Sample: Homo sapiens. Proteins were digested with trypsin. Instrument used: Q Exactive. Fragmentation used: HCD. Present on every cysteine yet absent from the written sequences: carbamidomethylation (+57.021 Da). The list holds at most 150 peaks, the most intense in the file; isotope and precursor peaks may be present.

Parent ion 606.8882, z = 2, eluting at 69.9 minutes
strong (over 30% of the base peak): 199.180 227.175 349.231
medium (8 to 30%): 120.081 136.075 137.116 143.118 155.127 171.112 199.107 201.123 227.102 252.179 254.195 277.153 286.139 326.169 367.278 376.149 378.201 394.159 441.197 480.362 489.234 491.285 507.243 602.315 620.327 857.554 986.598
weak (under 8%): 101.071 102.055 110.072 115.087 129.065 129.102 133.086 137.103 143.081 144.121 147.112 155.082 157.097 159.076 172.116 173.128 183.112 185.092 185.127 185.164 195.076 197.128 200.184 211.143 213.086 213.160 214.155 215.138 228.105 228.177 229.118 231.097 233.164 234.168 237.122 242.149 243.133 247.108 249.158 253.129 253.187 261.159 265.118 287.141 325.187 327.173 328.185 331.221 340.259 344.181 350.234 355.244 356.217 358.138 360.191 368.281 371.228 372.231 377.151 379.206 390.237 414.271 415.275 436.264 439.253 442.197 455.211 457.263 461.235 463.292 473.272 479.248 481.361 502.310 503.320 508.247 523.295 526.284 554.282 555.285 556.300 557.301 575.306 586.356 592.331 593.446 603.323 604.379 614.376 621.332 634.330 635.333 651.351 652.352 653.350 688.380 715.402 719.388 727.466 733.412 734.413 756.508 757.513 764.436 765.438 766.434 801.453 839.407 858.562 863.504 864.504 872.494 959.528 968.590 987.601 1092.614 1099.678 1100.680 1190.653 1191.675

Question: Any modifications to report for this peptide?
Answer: Yes, the following: a heavy SILAC label on K10.

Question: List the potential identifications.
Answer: LLETYLILVK(+8)
Certainty: very high

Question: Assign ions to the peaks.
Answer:
ion	m/z
y1 +K(+8)	155.127
y2 +V	254.195
y3 +L	367.278
y4 +I	480.362
y5 +L	593.446
y6 +Y	756.508
y7 +T	857.554
y8 +E	986.598
y9 +L	1099.678
b2 +LL	227.175
b3 +E	356.217
b4 +T	457.263
b5 +Y	620.327
b6 +L	733.412
y1-18	137.116
y8-18	968.590
b4-18	439.253
b5-18	602.315
b6-18	715.402
a2	199.180
a5	592.331
int(LET-18)	326.169
int(LIL)	340.259
int(LET)	344.181
int(TYL-18)	360.191
int(ETY-18)	376.149
int(TYL)	378.201
int(YLI)	390.237
int(ETY)	394.159
int(TYLI)	491.285
int(YLIL)	503.320
int(LETY)	507.243
imm(E)	102.055
imm(Y)	136.075
a2 iso1	200.184
b2 iso1	228.177
int(LET-18) iso1	327.173
y3 iso1	368.281
int(ETY-18) iso1	377.151
int(TYL) iso1	379.206
y4 iso1	481.361
int(LETY) iso1	508.247
b5-18 iso1	603.323
b5 iso1	621.332
b6 iso1	734.413
y6 iso1	757.513
y7 iso1	858.562
y8 iso1	987.601
y9 iso1	1100.680

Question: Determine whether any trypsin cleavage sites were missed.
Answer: Missed sites: 0.

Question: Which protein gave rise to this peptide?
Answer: Small subunit processome component 20 homolog (UTP20, O75691), residues 322 to 331.

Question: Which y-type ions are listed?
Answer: y1, y2, y3, y4, y5, y6, y7, y8 and y9.

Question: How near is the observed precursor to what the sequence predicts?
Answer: theoretical_mz=606.8883; error=-0.2 ppm.